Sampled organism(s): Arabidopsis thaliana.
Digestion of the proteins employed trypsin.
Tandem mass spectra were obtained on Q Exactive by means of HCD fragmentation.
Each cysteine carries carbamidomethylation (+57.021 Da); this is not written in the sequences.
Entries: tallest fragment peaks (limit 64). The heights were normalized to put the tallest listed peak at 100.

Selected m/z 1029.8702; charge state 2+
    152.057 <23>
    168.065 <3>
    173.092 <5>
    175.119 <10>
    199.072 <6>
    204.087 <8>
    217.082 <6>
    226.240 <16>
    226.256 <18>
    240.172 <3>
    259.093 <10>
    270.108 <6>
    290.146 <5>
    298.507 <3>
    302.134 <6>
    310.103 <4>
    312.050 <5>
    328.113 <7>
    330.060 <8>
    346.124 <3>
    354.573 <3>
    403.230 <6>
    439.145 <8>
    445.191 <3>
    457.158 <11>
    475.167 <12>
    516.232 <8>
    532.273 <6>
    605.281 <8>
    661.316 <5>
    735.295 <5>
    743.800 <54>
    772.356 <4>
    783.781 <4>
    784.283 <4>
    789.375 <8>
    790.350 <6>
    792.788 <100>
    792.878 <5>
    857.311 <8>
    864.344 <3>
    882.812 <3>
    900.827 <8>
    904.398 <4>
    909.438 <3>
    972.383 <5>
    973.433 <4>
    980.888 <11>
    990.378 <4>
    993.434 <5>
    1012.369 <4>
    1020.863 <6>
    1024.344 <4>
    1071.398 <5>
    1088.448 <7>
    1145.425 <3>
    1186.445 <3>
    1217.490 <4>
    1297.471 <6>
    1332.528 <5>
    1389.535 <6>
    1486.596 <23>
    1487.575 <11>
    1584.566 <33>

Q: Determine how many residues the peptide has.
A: Number of residues: 17.

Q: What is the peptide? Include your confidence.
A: EESEPGDEDS[+79.9663]DQEELDR
How sure: 0.99
Other contenders: none close

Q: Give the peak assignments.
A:
* 175.12 = y1
* 290.15 = y2
* 403.23 = y3
* 532.27 = y4
* 661.32 = y5
* 789.38 = y6
* 904.40 = y7
* 1071.40 = y8
* 1584.57 = y13
* 792.79 = y13^2
* 857.31 = y14^2
* 900.83 = y15^2
* 259.09 = b2
* 346.12 = b3
* 475.17 = b4
* 1088.45 = y9-H3PO4
* 1217.49 = y10-H3PO4
* 1332.53 = y11-H3PO4
* 1389.54 = y12-H3PO4
* 1486.60 = y13-H3PO4
* 743.80 = y13-H3PO4^2
* 783.78 = y13-H2O^2
* 784.28 = y13-NH3^2
* 328.11 = b3-H2O
* 457.16 = b4-H2O
* 980.89 = p-H3PO4^2
* 1020.86 = p-H2O^2
* 199.07 = internal ES-H2O
* 217.08 = internal ES
* 270.11 = internal PGD

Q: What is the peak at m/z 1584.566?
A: The annotation at m/z 1584.566 is y13, which stands for the last 13 residues (PGDEDSDQEELDR), charge 1+.